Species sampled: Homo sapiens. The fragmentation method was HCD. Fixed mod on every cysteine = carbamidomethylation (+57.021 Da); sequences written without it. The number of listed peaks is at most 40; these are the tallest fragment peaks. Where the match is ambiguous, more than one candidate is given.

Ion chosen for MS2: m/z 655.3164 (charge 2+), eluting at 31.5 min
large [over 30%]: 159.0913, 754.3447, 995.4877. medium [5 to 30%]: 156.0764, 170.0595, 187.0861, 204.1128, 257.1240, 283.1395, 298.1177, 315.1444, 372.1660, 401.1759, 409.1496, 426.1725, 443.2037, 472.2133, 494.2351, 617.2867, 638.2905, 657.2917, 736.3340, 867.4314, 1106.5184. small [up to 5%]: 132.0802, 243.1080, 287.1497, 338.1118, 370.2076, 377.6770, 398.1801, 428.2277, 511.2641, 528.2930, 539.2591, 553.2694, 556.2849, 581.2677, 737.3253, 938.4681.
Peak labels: 156.0764 = y1 +H, 243.1080 = y2 +S, 401.1759 = y4 +GT, 472.2133 = y5 +A, 657.2917 = y7 +GQ, 754.3447 = y8 +P, 377.6770 = y8(2+), 867.4314 = y9 +L, 938.4681 = y10 +A, 995.4877 = y11 +G, 315.1444 = b2 +WQ, 372.1660 = b3 +G, 443.2037 = b4 +A, 556.2849 = b5 +L, 736.3340 = y8-18, 737.3253 = y8-17, 1106.5184 = y12-17, 553.2694 = y12-18(2+), 298.1177 = b2-17, 426.1725 = b4-17, 539.2591 = b5-17, 287.1497 = a2, 528.2930 = a5, 257.1240 = int(QGA), 283.1395 = int(PGQ), 370.2076 = int(QGAL), 159.0913 = imm(W)
Leading candidate: WQGALPGQAGTSH (99%)
PTMs: none | Theoretical neutral mass: 1308.6211 Da | Precursor mass error: -2.2 ppm | Explained intensity: 80% | Source protein: Transcriptional enhancer factor TEF-3 (TEAD4, Q15561) | Protein's organism: Homo sapiens